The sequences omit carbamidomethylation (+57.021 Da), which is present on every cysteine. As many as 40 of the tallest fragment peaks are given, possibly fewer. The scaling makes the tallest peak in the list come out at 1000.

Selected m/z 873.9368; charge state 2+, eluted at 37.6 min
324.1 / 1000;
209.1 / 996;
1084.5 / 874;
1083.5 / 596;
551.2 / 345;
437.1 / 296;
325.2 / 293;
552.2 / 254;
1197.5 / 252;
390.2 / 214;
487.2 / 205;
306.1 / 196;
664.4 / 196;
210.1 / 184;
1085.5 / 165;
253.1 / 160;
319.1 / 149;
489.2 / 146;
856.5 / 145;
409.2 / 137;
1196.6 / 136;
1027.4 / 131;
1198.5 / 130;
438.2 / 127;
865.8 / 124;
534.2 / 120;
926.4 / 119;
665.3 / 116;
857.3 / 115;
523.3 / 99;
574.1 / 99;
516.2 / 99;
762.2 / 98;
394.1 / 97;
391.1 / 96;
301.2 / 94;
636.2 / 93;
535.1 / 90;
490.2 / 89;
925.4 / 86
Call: AHDLNIGTYCIVASGR (almost certain)
Calculated monoisotopic mass: 1745.8519 Da
Protein's organism: Bacillus subtilis
Neutral mass: 1745.859 Da
Marked peaks:
324.1 / 1000 <b_3>;
209.1 / 996 <b_2>;
1084.5 / 874 <?>;
1083.5 / 596 <y_10>;
551.2 / 345 <b_5>;
437.1 / 296 <b_4>;
325.2 / 293 <?>;
552.2 / 254 <?>;
1197.5 / 252 <?>;
390.2 / 214 <y_4>;
487.2 / 205 <?>;
306.1 / 196 <b_3-18>;
664.4 / 196 <b_6>;
210.1 / 184 <?>;
1085.5 / 165 <?>;
253.1 / 160 <?>;
319.1 / 149 <y_3>;
489.2 / 146 <y_5>;
856.5 / 145 <?>;
409.2 / 137 <a_4>;
1196.6 / 136 <y_11>;
1027.4 / 131 <?>;
1198.5 / 130 <?>;
438.2 / 127 <?>;
865.8 / 124 <?>;
534.2 / 120 <b_5-17>;
926.4 / 119 <?>;
665.3 / 116 <?>;
857.3 / 115 <?>;
523.3 / 99 <a_5>;
574.1 / 99 <?>;
516.2 / 99 <?>;
762.2 / 98 <?>;
394.1 / 97 <?>;
391.1 / 96 <?>;
301.2 / 94 <y_3-18>;
636.2 / 93 <a_6>;
535.1 / 90 <?>;
490.2 / 89 <?>;
925.4 / 86 <y_8>

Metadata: This sample is of Bacillus subtilis subsp. subtilis NCIB 3610 = ATCC 6051 = DSM 10 origin. Conditions of this sample: strain: NCIB 3610; material: pellicle biofilm cells; time: 28 h. Proteins were cut into peptides with trypsin. Which fragmentation method? HCD. Fragment masses are of low resolution, good to about 0.5 m/z.